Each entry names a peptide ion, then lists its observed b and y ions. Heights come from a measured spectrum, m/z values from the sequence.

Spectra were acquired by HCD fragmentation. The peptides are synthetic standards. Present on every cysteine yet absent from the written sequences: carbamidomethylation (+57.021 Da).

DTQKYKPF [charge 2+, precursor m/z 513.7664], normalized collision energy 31
166.086	110	y1
217.082	80	b2
263.139	999	y2
345.140	30	b3
391.234	120	y3
431.227	110	b7(2+)
456.253	130	y7(2+)
473.235	60	b4
554.297	90	y4
636.299	210	b5
682.392	220	y5
764.394	70	b6
810.451	60	y6

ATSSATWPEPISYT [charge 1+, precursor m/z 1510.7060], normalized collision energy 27
519.241	40	b6
580.298	390	y5
705.320	130	b7
802.373	10	b8
806.393	999	y7
931.416	80	b9
992.472	240	y8
1093.520	50	y9
1141.552	70	b11
1164.557	10	y10
1228.584	20	b12
1391.648	20	b13

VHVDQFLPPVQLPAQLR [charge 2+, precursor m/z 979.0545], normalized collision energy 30
175.119	20	y1
237.135	240	b2
336.203	130	b3
451.230	70	b4
559.838	40	y10(2+)
579.289	80	b5
584.352	80	y5
697.436	20	y6
726.357	210	b6
811.457	60	y14(2+)
825.494	30	y7
839.441	240	b7
929.520	10	y16(2+)
936.494	10	b8
1021.615	80	y9
1118.668	999	y10
1231.752	140	y11
1260.674	10	b11
1378.821	70	y12
1506.879	50	y13
1621.906	70	y14
1720.974	50	y15

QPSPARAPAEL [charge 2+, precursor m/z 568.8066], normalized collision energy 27
132.102	866	y1
226.119	67	b2
261.145	266	y2
313.151	67	b3
412.735	333	y8(2+)
429.234	400	y4
456.251	133	y9(2+)
500.271	133	y5
503.259	266	b10(2+)
504.777	133	y10(2+)
656.373	200	y6
727.410	67	y7
824.462	466	y8
911.495	999	y9

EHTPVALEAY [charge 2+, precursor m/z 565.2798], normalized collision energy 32
182.081	999	y1
253.118	450	y2
267.109	160	b2
318.161	30	b6(2+)
368.156	340	b3
374.703	80	b7(2+)
382.161	20	y3
439.224	30	b8(2+)
564.278	140	b5
635.315	519	b6
748.399	480	b7
877.441	410	b8
948.479	130	b9

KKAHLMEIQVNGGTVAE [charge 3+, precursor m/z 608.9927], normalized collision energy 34
129.102	480	b2(2+)
148.060	999	y1
219.098	679	y2
257.197	20	b2
318.166	20	y3
328.234	20	b3
355.213	20	b6(2+)
419.734	40	b7(2+)
465.293	40	b4
476.276	40	b8(2+)
540.305	190	b9(2+)
578.377	50	b5
589.839	130	b10(2+)
646.861	100	b11(2+)
675.372	60	b12(2+)
703.882	130	b13(2+)
709.418	40	b6
754.406	210	b14(2+)
803.940	70	b15(2+)
838.460	50	b7
839.459	40	b16(2+)
951.544	50	b8
1079.603	50	b9
1178.671	30	b10

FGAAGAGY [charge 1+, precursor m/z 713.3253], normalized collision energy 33
182.081	160	y1
205.097	460	b2
239.103	509	y2
276.134	999	b3
310.140	110	y3
347.171	120	b4
367.161	130	y4
404.193	320	b5
438.198	110	y5
475.230	150	b6
509.235	30	y6
532.251	70	b7

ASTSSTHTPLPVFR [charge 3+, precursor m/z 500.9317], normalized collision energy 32
159.076	170	b2
175.119	80	y1
259.658	150	y4(2+)
322.187	50	y2
347.156	10	b4
364.726	30	y6(2+)
421.256	70	y3
483.780	70	y8(2+)
518.309	719	y4
534.303	30	y9(2+)
577.819	70	y10(2+)
621.336	170	y11(2+)
631.393	60	y5
671.859	230	y12(2+)
715.375	120	y13(2+)
728.445	999	y6
773.342	20	b8
829.493	310	y7
966.552	90	y8
1067.600	10	y9

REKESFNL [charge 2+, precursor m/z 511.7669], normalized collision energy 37
132.102	629	y1
246.145	619	y2
286.151	729	b2
315.664	619	b5(2+)
389.198	390	b6(2+)
414.246	579	b3
446.220	260	b7(2+)
480.245	649	y4
543.289	799	b4
630.321	909	b5
777.389	999	b6
891.432	659	b7

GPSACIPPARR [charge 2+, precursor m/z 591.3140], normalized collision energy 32
155.081	130	b2
175.119	500	y1
242.114	120	b3
298.685	90	y5(2+)
313.151	120	b4
435.242	60	y7(2+)
470.761	150	y8(2+)
473.181	120	b5
499.310	110	y4
514.277	130	y9(2+)
562.803	120	y10(2+)
586.265	190	b6
596.363	999	y5
709.447	110	y6
869.477	100	y7
1007.509	290	b10
1027.547	50	y9

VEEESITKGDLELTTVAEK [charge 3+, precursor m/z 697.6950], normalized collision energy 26
147.113	107	y1
229.118	500	b2
358.161	71	b3
446.261	36	y4
547.309	71	y5
601.301	36	b11(2+)
648.356	214	y6
702.883	107	y13(2+)
759.425	107	y14(2+)
761.440	178	y7
802.941	357	y15(2+)
867.462	250	y16(2+)
890.483	143	y8
931.983	999	y17(2+)
996.505	250	y18(2+)
1088.511	36	b10
1175.615	107	y11